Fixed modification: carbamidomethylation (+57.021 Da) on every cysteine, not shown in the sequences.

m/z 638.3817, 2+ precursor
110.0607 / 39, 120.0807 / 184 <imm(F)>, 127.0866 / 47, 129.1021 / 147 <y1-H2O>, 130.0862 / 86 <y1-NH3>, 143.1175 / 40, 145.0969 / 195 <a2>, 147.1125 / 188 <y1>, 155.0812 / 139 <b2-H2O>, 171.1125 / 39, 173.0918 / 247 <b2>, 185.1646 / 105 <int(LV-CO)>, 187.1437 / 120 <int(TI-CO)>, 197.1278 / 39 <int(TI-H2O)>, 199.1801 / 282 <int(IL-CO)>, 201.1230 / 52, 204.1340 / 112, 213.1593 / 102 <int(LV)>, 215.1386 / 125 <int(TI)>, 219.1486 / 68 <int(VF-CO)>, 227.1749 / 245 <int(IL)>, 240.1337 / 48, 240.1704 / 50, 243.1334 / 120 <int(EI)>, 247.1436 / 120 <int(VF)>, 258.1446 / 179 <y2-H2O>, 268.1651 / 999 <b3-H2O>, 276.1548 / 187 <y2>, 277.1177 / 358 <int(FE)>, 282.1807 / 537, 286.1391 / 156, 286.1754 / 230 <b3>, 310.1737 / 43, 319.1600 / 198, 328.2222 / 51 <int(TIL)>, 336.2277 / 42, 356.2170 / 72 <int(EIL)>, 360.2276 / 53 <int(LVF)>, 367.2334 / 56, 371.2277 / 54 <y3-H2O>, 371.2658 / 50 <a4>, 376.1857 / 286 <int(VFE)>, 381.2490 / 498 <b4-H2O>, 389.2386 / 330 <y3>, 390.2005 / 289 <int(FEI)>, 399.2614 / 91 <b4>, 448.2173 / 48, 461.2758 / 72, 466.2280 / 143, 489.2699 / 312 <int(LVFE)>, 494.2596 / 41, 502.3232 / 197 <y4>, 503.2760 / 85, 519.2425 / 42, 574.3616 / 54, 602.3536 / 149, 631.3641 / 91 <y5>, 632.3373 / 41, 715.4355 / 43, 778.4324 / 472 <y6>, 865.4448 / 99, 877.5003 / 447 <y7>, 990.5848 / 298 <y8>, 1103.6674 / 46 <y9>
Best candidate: ATILVFEILEK (0.99)
Formula: C61H102N12O17
Calculated monoisotopic mass: 1274.7486 Da
Error: +0.2 ppm
Intensity explained: 78%
Cleavages seen: 9 of 10
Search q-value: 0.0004
Measured neutral mass: 1274.749 Da
Stretches of unproven order: A1-T2

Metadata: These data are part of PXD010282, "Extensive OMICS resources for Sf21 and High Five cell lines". Species in the dataset: Spodoptera frugiperda and Trichoplusia ni. The sample: strain: Sf21; material: cells; extract: tryptic peptides, high pH reversed-phase prefractionated; method: MaxQuant Andromeda peak list, HCD FTMS. The peptides result from digestion with trypsin. The peak lists were processed by MaxQuant, which moves fragments of known charge to their 1+ m/z.